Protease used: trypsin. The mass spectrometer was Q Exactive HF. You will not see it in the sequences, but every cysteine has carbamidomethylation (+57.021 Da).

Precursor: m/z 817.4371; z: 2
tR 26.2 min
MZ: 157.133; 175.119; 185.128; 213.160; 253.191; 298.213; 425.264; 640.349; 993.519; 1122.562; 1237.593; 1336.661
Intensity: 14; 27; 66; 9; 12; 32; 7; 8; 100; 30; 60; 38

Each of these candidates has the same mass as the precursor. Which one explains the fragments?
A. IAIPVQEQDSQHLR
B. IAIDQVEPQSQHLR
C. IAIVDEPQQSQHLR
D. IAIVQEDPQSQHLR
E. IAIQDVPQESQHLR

C - IAIVDEPQQSQHLR. Counting the matched b and y ions gives 6 for A, 6 for B, 9 for C, 7 for D and 6 for E.

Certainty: secure, 99%
Fragment assignments: a(2) 157.13 | y(1) 175.12 | b(2) 185.13 | int IV 213.16 | b(3) 298.21 | y(3) 425.26 | y(5) 640.35 | y(8) 993.52 | y(9) 1122.56 | y(10) 1237.59 | y(11) 1336.66